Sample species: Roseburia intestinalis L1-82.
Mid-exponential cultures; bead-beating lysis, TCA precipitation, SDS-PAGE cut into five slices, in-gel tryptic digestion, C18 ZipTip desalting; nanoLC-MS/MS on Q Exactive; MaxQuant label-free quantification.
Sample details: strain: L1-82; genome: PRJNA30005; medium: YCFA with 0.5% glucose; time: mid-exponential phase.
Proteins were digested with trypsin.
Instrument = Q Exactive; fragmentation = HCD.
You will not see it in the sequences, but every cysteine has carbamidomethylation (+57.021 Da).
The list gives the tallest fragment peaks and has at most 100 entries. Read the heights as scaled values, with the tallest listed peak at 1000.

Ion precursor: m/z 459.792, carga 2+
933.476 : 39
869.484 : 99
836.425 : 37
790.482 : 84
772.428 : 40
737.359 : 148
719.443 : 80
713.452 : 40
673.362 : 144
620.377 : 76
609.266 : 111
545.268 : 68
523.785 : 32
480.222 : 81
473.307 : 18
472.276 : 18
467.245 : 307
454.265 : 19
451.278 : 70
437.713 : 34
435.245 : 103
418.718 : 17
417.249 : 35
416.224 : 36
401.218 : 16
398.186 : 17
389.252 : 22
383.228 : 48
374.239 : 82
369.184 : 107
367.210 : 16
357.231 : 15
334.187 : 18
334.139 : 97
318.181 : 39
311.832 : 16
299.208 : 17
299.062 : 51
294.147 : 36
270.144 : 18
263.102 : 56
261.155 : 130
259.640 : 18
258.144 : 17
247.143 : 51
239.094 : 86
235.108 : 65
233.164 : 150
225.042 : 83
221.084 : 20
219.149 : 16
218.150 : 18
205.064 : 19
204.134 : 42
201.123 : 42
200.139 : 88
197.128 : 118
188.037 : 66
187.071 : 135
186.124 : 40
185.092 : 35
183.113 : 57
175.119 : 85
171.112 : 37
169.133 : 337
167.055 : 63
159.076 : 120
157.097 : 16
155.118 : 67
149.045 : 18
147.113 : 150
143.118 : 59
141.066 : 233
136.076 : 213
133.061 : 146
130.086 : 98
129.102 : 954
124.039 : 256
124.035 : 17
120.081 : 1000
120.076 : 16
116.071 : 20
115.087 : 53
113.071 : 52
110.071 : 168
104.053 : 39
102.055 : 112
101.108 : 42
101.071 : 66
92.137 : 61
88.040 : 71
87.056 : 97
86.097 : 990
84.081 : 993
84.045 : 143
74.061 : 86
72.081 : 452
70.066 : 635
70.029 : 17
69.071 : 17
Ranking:
1) KAVFVLGGK	99%
Elemental formula: C44H75N11O10
Intensity explained: 47%
Bonds covered: 8 of 8
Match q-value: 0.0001
Protein match: Ribosomal RNA small subunit methyltransferase G (rsmG, C7GCL4)
Organism: Roseburia intestinalis
Neutral mass: 917.569 Da
Order taken from the database: none
Fragment ions: 147.113 y1 +K; 204.134 y2 +G; 261.155 y3 +G; 374.239 y4 +L; 473.307 y5 +V; 620.377 y6 +F; 719.443 y7 +V; 790.482 y8 +A; 200.139 b2 +KA; 299.208 b3 +V; 129.102 y1-H2O; 130.086 y1-NH3; 186.124 y2-H2O; 183.113 b2-NH3; 101.108 a1; 451.278 precursor-NH3++; 318.181 internal-AVF; 417.249 internal-AVFV; 72.081 immonium V; 84.081 immonium K-NH3; 86.097 immonium L/I; 120.081 immonium F